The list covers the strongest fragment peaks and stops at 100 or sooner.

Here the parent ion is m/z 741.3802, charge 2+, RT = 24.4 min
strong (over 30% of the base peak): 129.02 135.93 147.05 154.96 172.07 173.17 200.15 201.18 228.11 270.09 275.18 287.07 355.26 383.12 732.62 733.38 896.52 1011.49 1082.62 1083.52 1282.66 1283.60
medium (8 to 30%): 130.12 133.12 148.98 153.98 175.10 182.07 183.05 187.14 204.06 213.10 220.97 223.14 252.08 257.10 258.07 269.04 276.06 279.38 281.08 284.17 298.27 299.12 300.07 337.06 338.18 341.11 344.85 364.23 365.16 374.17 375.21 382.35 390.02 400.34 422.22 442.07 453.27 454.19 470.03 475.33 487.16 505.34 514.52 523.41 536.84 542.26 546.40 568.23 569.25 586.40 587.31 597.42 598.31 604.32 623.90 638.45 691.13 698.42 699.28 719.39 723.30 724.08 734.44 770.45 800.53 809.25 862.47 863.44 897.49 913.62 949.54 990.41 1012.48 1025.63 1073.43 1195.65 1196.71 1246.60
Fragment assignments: 147.05 y1 +K | 275.18 y2 +K | 374.17 y3 +V | 475.33 y4 +T | 604.32 y5 +E | 896.52 y7 +YE | 1011.49 y8 +D | 1082.62 y9 +A | 1195.65 y10 +L | 1282.66 y11 +S | 200.15 b2 +QA | 287.07 b3 +S | 400.34 b4 +L | 129.02 y1-18 | 257.10 y2-18 | 587.31 y5-17 | 182.07 b2-18 | 183.05 b2-17 | 269.04 b3-18 | 270.09 b3-17 | 383.12 b4-17 | 453.27 b5-18 | 454.19 b5-17 | 568.23 b6-18 | 990.41 b9-17 | 172.07 a2 | 586.40 b6 or y5-18 | 732.62 p-18(2+) | 135.93 imm(Y) | 897.49 y7 13C | 1012.48 y8 13C | 1083.52 y9 13C | 1196.71 y10 13C
Peptide call: QASLADYEETVKK
ID confidence: 99%
Molecular formula: C64H104N16O24
Calculated mass: 1480.7409 Da
Mass error: +3.3 ppm

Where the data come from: This sample is of Sus scrofa domesticus origin. Sample conditions: strain: Yorkshire; material: seminal plasma extracellular vesicles; extract: ultracentrifugation-isolated vesicles, urea lysis, FASP trypsin digest. Cleaved with trypsin. Run on Orbitrap Fusion, fragmented with HCD. Expect fragment mass errors of up to 0.5 m/z.